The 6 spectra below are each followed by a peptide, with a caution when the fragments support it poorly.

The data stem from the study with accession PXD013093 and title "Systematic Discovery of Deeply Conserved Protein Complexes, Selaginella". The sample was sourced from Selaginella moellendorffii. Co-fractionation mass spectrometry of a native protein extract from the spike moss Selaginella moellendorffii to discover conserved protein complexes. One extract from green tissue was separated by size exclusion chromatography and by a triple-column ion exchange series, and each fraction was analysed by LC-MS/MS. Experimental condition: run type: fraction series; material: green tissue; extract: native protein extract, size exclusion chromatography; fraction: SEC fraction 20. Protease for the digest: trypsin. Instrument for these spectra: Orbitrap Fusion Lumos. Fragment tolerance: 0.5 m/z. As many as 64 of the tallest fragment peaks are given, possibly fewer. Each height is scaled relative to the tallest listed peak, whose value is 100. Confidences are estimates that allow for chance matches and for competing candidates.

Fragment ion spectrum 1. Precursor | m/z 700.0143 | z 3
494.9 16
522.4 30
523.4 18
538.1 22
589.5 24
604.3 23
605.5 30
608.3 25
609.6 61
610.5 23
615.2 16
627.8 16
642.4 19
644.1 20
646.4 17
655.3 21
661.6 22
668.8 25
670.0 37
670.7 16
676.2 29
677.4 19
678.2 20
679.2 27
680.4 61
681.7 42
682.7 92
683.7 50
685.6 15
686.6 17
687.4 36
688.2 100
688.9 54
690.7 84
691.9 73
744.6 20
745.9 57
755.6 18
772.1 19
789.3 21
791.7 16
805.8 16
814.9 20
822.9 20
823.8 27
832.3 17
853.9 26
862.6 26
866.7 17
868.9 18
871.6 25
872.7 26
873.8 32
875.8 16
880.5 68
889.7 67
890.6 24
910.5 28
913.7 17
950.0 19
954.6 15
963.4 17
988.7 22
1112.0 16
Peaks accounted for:
ion	m/z
y12²⁺	690.7
b8	889.7
y5	609.6
y6	680.4
y4	522.4
y10²⁺	605.5
b8-H2O	871.6
b8 M+1	890.6
y5 M+1	610.5
b9	988.7
y15²⁺	868.9
y7	866.7
b9²⁺	494.9
Ranked matches:
1. FNTDLQAVVDEWASSLFR (confidence 99%)

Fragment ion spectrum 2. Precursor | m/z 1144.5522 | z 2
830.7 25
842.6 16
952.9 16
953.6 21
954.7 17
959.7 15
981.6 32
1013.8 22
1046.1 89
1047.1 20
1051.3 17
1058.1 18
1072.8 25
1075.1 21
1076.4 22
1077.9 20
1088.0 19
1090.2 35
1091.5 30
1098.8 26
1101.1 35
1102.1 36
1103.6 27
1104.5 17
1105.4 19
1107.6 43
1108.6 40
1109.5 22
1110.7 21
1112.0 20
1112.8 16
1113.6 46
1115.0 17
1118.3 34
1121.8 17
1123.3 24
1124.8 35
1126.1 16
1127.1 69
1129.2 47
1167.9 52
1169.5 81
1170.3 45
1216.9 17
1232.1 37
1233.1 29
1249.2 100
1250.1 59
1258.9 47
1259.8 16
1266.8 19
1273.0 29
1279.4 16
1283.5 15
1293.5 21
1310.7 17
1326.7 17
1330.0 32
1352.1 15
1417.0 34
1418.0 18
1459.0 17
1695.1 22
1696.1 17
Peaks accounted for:
ion	m/z
y13	1258.9
y15	1417.0
y14	1330.0
y11	1072.8
y9	830.7
y17	1695.1
b10-NH3	1013.8
b11	1088.0
y15 M+1	1418.0
y17 M+1	1696.1
b12	1216.9
b14	1459.0
y13 M+1	1259.8
y10 or b9	959.7
Ranked matches:
1. LGVNPIMM(ox)SAGELESGNAGEPAK (confidence 50%)
2. LGVNPIM(ox)MSAGELESGNAGEPAK (confidence 40%)

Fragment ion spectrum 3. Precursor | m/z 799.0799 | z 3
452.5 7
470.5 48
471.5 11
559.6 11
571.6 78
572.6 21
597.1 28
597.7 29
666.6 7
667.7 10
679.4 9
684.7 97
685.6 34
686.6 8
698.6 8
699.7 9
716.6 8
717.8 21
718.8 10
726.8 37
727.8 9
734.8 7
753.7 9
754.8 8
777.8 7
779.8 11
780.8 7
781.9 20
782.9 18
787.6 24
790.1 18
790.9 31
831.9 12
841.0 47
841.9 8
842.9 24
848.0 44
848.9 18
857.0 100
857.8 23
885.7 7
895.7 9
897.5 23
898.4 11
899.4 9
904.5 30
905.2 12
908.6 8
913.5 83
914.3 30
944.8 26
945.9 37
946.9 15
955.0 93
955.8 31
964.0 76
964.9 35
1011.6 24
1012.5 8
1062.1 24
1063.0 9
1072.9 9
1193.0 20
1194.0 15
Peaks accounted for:
ion	m/z
y6	684.7
y5	571.6
y4	470.5
y12²⁺ or b14²⁺	726.8
y6 M+1	685.6
b12-H2O²⁺	597.1
y8	944.8
b14-H2O²⁺ or y12-H2O²⁺	717.8
y5 M+1	572.6
y4 M+1	471.5
y9	1072.9
b7-H2O	698.6
b7	716.6
y6-H2O	666.6
y4-H2O	452.5
Ranked matches:
1. SGETLDLGNGHELQFILTPTPR (confidence 90%)

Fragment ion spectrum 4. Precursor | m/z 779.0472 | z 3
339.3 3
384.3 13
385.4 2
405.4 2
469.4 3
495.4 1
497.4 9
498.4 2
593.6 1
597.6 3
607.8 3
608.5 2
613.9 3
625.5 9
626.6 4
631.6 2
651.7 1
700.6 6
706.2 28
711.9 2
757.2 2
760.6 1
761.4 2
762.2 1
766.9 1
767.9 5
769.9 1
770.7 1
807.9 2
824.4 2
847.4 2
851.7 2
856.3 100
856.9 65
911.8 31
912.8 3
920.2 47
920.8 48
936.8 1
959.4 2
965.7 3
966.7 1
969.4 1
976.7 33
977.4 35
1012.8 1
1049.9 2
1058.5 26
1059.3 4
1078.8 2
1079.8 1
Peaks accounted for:
ion	m/z
y15²⁺	856.3
y16²⁺	920.2
y17²⁺	976.7
y18²⁺	1058.5
b3	384.3
b4	497.4
b5	625.5
y12²⁺	700.6
b5 M+1	626.6
y16³⁺	613.9
b4 M+1	498.4
b3 M+1	385.4
Ranked matches:
1. GYYIQPTIFSDVKDDM(ox)AISR (confidence 90%)

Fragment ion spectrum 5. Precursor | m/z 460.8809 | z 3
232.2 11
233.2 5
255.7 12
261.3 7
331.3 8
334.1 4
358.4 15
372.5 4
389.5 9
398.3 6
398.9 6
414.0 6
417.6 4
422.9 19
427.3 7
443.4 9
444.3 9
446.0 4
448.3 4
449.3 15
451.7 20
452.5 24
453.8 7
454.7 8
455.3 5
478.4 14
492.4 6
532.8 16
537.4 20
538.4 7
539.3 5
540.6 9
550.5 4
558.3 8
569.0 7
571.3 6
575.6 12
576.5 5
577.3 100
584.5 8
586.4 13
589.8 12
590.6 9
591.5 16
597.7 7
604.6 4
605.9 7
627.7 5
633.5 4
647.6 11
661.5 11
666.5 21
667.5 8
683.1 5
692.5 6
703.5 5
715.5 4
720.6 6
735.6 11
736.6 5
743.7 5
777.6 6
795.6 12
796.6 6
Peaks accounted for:
ion	m/z
y5	666.5
y4	537.4
b7²⁺	422.9
b6²⁺	358.4
b5	586.4
y6	795.6
y5 M+1	667.5
y4 M+1	538.4
y6 M+1	796.6
b6	715.5
Ranked matches:
1. M(ox)HGLMEEYNLK (confidence 85%)

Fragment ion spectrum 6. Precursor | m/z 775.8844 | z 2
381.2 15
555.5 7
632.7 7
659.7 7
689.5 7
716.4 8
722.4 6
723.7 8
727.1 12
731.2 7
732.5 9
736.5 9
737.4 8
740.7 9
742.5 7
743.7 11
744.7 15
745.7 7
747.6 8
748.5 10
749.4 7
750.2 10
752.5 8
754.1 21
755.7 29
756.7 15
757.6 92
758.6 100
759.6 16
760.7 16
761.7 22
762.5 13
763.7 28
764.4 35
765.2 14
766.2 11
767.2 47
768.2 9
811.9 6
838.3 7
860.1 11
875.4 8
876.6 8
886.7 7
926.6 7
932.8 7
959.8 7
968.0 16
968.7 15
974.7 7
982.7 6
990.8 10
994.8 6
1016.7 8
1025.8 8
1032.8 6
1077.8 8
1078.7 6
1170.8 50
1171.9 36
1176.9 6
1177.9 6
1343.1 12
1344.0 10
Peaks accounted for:
ion	m/z
y12	1170.8
precursor-H2O²⁺	767.2
y12 M+1	1171.9
y7	761.7
b4	381.2
y7 M+1	762.5
y14	1343.1
y7-H2O	743.7
b11	990.8
y14 M+1	1344.0
y9-NH3	886.7
y10	974.7
b13	1176.9
Ranked matches:
1. HAGDPVAAASLADEAR (confidence 90%)